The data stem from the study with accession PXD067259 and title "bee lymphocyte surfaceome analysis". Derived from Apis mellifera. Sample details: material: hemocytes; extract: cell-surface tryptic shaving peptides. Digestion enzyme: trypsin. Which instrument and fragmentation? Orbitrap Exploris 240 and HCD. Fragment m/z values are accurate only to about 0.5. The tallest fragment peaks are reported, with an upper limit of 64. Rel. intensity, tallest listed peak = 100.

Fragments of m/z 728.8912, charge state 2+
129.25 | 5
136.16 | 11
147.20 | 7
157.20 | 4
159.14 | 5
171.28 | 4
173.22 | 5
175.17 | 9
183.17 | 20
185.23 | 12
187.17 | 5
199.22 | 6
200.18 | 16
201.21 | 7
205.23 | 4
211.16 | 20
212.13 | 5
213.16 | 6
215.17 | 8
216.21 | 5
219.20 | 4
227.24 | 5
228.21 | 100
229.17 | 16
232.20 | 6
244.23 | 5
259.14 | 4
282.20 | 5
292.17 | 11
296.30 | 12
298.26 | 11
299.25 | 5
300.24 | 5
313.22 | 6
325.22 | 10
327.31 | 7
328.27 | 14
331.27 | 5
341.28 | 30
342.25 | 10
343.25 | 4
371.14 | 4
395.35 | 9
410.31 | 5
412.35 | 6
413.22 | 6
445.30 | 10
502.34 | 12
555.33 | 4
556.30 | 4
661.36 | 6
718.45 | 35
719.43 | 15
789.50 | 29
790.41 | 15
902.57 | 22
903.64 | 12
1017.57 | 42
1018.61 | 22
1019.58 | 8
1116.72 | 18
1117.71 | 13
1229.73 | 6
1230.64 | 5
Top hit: LNLVDLAGSENVGR
Assignment confidence: almost certain
Modifications: none
Monoisotopic mass: 1455.7682 Da
Mass error: -0.2 ppm
Matched intensity: 63%
Backbone bonds with an ion: 11 of 13
Measured neutral mass: 1455.768 Da
Residues the ladder does not order: L1-N2, S9-E10
Explained peaks:
129.25 | 5 [?]
136.16 | 11 [?]
147.20 | 7 [?]
157.20 | 4 [y1-18]
159.14 | 5 [?]
171.28 | 4 [?]
173.22 | 5 [?]
175.17 | 9 [y1]
183.17 | 20 [?]
185.23 | 12 [?]
187.17 | 5 [?]
199.22 | 6 [?]
200.18 | 16 [a2]
201.21 | 7 [?]
205.23 | 4 [?]
211.16 | 20 [b2-17]
212.13 | 5 [?]
213.16 | 6 [?]
215.17 | 8 [y2-17]
216.21 | 5 [?]
219.20 | 4 [?]
227.24 | 5 [?]
228.21 | 100 [b2]
229.17 | 16 [?]
232.20 | 6 [y2]
244.23 | 5 [?]
259.14 | 4 [?]
282.20 | 5 [?]
292.17 | 11 [?]
296.30 | 12 [?]
298.26 | 11 [?]
299.25 | 5 [?]
300.24 | 5 [?]
313.22 | 6 [?]
325.22 | 10 [?]
327.31 | 7 [?]
328.27 | 14 [?]
331.27 | 5 [y3]
341.28 | 30 [b3]
342.25 | 10 [?]
343.25 | 4 [?]
371.14 | 4 [?]
395.35 | 9 [y8^2]
410.31 | 5 [?]
412.35 | 6 [a4]
413.22 | 6 [?]
445.30 | 10 [y4]
502.34 | 12 [?]
555.33 | 4 [b5]
556.30 | 4 [y5-18]
661.36 | 6 [y6]
718.45 | 35 [y7]
719.43 | 15 [y7 M+1]
789.50 | 29 [y8]
790.41 | 15 [y8 M+1]
902.57 | 22 [y9]
903.64 | 12 [y9 M+1]
1017.57 | 42 [y10]
1018.61 | 22 [y10 M+1]
1019.58 | 8 [?]
1116.72 | 18 [y11]
1117.71 | 13 [y11 M+1]
1229.73 | 6 [y12]
1230.64 | 5 [y12 M+1]